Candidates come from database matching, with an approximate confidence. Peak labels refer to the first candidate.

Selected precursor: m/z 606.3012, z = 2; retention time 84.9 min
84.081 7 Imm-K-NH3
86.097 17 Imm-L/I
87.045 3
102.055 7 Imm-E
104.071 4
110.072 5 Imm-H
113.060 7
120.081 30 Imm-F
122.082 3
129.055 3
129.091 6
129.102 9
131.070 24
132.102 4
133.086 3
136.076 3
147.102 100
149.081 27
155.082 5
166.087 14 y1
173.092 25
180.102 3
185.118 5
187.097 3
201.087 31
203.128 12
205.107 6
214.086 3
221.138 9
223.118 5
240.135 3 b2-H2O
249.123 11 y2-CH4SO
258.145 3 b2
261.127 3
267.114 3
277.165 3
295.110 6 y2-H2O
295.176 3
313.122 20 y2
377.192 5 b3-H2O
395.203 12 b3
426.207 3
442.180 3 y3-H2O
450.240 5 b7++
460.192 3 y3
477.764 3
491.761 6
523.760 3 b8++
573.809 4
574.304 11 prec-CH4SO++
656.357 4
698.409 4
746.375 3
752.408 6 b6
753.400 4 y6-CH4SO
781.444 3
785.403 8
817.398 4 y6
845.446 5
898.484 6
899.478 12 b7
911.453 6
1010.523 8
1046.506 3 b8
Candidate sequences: {"KEHPIFFM[Oxidation]F": "99%"}
Modifications: oxidation on M8; Molecular formula: C60H82N12O13S; Precursor error: +2.8 ppm; Intensity explained: 34%; Cleavages seen: 5 of 8; Organism: Homo sapiens; Precursor neutral mass: 1210.588 Da; Order taken from the database: K1-E2, P4-F6

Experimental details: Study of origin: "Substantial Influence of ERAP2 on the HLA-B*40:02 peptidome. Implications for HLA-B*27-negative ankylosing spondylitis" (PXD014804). This one is from Homo sapiens. Sample conditions: strain: HMy2.C1R transfected with HLA-B*40:02; material: B lymphoblastoid cells; extract: HLA class I-bound peptides (W6/32 immunoaffinity, acid elution). Take into account that no protease digestion was applied to these peptides. MS/MS on Q Exactive, fragmentation by HCD.